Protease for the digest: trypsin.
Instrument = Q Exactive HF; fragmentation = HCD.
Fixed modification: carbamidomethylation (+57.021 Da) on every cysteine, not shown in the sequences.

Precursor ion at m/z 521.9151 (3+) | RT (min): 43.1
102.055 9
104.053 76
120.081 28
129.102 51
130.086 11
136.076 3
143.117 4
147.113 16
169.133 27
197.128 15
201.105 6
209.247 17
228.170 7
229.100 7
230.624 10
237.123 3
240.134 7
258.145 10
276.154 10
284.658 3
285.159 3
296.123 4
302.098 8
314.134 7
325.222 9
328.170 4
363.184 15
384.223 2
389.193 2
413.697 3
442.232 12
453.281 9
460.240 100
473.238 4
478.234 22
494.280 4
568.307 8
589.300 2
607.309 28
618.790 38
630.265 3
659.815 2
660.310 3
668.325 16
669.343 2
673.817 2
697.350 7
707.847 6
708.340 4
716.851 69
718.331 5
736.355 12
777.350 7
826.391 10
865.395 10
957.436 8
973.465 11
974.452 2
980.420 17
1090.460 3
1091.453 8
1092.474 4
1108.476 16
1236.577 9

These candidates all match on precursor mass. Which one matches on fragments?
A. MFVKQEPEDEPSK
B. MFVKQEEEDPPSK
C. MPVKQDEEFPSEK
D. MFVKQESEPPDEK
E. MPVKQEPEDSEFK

MPVKQDEEFPSEK, choice C.

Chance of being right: 99%
Interpreted peaks: {"102.055": "immonium E", "104.053": "immonium M", "120.081": "immonium F", "129.102": "y1-18", "130.086": "y1-17", "147.113": "y1", "169.133": "int(PV-28)", "197.128": "int(PV)", "201.105": "a2", "228.170": "int(VK)", "229.100": "b2", "230.624": "y4(2+)", "258.145": "y2-18", "276.154": "y2", "296.123": "int(PSE-18)", "314.134": "int(PSE)", "325.222": "int(PVK)", "328.170": "b3", "363.184": "y3", "442.232": "y4-18", "453.281": "int(PVKQ)", "460.240": "y4", "478.234": "y12(3+)", "568.307": "int(PVKQD)", "589.300": "y5-18", "607.309": "y5", "618.790": "y10(2+)", "659.815": "y11-17(2+)", "668.325": "y11(2+)", "697.350": "int(PVKQDE)", "707.847": "y12-18(2+)", "708.340": "y12-17(2+)", "716.851": "y12(2+)", "736.355": "y6", "865.395": "y7", "957.436": "b8", "980.420": "y8", "1090.460": "y9-18", "1091.453": "y9-17", "1108.476": "y9", "1236.577": "y10"}